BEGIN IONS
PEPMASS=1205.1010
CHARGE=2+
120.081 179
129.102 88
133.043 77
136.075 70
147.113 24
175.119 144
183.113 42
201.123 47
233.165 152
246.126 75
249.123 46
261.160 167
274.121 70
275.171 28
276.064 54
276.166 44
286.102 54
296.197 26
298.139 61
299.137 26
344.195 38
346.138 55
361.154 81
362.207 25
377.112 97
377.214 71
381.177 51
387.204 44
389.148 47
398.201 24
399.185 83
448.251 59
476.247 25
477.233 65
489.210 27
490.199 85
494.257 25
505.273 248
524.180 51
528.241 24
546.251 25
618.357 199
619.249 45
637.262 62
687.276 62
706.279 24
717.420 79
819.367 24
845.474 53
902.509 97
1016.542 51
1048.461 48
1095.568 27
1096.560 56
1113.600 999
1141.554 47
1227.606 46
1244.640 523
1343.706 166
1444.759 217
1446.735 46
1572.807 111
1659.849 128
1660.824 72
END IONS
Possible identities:
* LFTDC[Carbamidomethyl]LSGATVMPNGGAVLGATTR (0.99)
Modified residues: carbamidomethylation on C5; Formula: C102H169N29O34S2; Precursor error: +1.9 ppm; Share of listed intensity explained: 81%; Backbone bonds with an ion: 20 of 23; Protein: Small ribosomal subunit protein mS29 (rsm23, Q7SD06); Species: Neurospora crassa; Stretches of unproven order: L1-F2, G8-A9, G16-A17
Ion assignments:
- 1113.600: y12
- 1244.640: y13
- 505.273: y5
- 1444.759: y15
- 618.357: y6
- 120.081: immonium F
- 261.160: b2
- 1343.706: y14
- 233.165: a2
- 175.119: y1
- 1659.849: y18
- 1572.807: y17
- 377.112: TDC[Carbamidomethyl] internal
- 902.509: y10
- 490.199: TDC[Carbamidomethyl]L internal
- 361.154: C[Carbamidomethyl]LS internal
- 717.420: y7
- 133.043: immonium C(cam)
- 246.126: C[Carbamidomethyl]L-CO internal
- 377.214: y3
- 274.121: C[Carbamidomethyl]L internal
- 477.233: b4
- 637.262: b5
- 448.251: y4
- 276.064: DC[Carbamidomethyl] internal
- 845.474: y9
- 524.180: FTDC[Carbamidomethyl] internal
- 1016.542: y11
- 201.123: LS internal
- 389.148: DC[Carbamidomethyl]L internal
- 249.123: FT internal
- 1227.606: y13-NH3
- 619.249: b5-H2O
- 276.166: y2
- 183.113: LS-H2O internal
- 344.195: b3-H2O
- 362.207: b3
- 819.367: b7-H2O

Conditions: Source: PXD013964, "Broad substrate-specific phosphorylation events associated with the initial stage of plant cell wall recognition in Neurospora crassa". The sample comes from Neurospora crassa. Conditions of this sample: strain: FGSC 2489; genotype: wild type; medium: Vogel's salts, pre-grown on 2% sucrose; treatment: glucomannodextrins; dose: 2 mM; time: 2 minute. The protease used was trypsin. What were the spectra measured on? Q Exactive.